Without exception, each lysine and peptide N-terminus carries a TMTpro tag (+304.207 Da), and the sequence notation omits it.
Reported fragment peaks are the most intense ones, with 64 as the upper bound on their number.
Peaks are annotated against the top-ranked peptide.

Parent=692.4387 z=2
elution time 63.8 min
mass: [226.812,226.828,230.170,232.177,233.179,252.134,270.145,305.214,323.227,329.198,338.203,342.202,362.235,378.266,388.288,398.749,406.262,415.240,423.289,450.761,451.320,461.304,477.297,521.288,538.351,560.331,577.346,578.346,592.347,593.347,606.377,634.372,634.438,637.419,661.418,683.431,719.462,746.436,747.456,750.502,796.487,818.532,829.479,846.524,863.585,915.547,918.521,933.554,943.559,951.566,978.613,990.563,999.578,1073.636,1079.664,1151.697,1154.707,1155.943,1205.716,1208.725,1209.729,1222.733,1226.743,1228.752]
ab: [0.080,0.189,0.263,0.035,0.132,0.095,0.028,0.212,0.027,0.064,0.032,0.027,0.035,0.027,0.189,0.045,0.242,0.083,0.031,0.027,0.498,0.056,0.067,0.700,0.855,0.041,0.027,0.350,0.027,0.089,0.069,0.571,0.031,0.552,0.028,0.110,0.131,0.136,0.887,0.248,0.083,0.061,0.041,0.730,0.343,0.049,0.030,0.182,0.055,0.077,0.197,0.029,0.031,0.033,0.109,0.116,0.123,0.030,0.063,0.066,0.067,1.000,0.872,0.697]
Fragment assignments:
mz,ion
305.214,cleaved tag
342.202,DLL internal
378.266,a1
406.262,b1
423.289,y5-H2O++
451.320,y1
521.288,b2
538.351,y2
606.377,a3
634.372,b3
637.419,y3
683.431,p-H2O++
719.462,a4
747.456,b4
750.502,y4
818.532,a5
846.524,b5
863.585,y5
915.547,b6-H2O
933.554,b6
978.613,y6
Interpretation: TDLLVSK
Certainty: 99%
Mass error: -0.1 ppm; Explained intensity: 54%; Bonds covered: 6 of 6; Protein: HAS ABC exporter outer membrane component (has, Q6MKZ8); Residues: 188-194

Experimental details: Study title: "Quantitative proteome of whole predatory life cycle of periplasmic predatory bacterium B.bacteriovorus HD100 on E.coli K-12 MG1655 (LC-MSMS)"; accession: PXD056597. The sample material stems from Bdellovibrio bacteriovorus HD100. Peptides were produced with trypsin as the protease. Measured on Orbitrap Fusion Lumos.